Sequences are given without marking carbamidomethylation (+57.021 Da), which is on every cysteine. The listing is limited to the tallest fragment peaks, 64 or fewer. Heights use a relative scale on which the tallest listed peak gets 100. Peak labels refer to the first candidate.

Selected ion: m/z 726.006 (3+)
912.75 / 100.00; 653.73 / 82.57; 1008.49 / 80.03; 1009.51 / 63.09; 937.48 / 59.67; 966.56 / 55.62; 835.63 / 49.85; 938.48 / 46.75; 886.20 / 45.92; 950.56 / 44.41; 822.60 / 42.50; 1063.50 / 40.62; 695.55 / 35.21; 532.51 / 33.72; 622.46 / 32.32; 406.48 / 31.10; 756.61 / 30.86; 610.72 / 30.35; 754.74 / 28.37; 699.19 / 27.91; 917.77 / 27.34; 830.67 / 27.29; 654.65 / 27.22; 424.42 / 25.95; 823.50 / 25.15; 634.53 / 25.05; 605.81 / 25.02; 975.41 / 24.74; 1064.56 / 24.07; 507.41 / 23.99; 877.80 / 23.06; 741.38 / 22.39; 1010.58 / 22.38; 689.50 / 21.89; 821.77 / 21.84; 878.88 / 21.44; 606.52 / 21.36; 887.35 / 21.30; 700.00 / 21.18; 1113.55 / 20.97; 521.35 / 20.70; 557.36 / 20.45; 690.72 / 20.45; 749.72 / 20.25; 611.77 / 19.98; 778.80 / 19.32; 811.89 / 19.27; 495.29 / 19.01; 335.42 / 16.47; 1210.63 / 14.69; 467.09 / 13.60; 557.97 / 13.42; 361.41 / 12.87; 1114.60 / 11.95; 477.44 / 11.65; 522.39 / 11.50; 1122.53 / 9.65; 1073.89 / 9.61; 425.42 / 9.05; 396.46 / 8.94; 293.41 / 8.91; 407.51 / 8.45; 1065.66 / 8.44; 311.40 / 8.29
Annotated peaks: 335.42 = y(3), 406.48 = y(4), 407.51 = y(4) iso1, 507.41 = y(5), 532.51 = b(10)^2, 557.36 = y(10)^2, 634.53 = b(12)^2, 689.50 = b(6)-18, 749.72 = y(7), 835.63 = b(15)^2, 886.20 = b(16)^2, 912.75 = b(17)-18^2, 950.56 = b(9), 966.56 = y(9), 1063.50 = b(10), 1064.56 = b(10) iso1, 1113.55 = y(10), 1114.60 = y(10) iso1, 1210.63 = b(11)
Candidate: (ac)-M(ox)EPHGPGSVLFGCELTASTK (about even, 55%); (ac)-MEPHGP(ox)GSVLFGCELTASTK (less likely, 35%); (ac)-MEPH(ox)GPGSVLFGCELTASTK (less likely, 5%)
The peaks do not settle the modification site.

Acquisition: Organism: Gallus gallus. SILAC labelling (Arg10, Lys8), chromosome scaffold isolation; LC-MS/MS on LTQ Orbitrap Velos with CID and ion trap MS2. enzyme=trypsin. The experiment used LTQ Orbitrap Velos as its mass spectrometer. Fragments were measured at unit resolution, so match them within 0.5 m/z.